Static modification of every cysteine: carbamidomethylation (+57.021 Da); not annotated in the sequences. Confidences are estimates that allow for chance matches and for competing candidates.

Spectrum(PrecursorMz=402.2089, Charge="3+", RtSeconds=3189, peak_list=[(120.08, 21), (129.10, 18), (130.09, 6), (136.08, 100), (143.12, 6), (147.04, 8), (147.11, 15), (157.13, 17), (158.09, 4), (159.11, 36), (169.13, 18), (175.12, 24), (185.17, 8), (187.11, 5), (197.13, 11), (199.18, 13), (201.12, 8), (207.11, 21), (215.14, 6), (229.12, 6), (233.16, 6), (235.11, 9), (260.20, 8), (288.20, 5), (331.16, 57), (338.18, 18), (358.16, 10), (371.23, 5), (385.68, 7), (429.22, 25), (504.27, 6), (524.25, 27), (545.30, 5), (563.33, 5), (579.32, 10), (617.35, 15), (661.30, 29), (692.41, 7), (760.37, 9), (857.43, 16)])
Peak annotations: 175.12 -> y1+ +R, 338.18 -> y2+ +Y, 524.25 -> y4+ +GE, 661.30 -> y5+ +H, 331.16 -> y5++, 760.37 -> y6+ +V, 857.43 -> y7+ +P, 429.22 -> y7++, 235.11 -> b2+ +YA, 158.09 -> y1-NH3+, 207.11 -> a2+, 169.13 -> int. PV-CO, 197.13 -> int. PV, 136.08 -> imm. Y
Leading candidate: YAIPVHGEYR
Posterior probability: 0.99
Intensity explained: 59%; Precursor neutral mass: 1203.605 Da; Stretches of unproven order: Y1-A2, G7-E8

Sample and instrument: The sample: organism: human gut microbiota; material: fecal microbes (stool). Protease for the digest: trypsin. These are HCD spectra acquired on Orbitrap Fusion.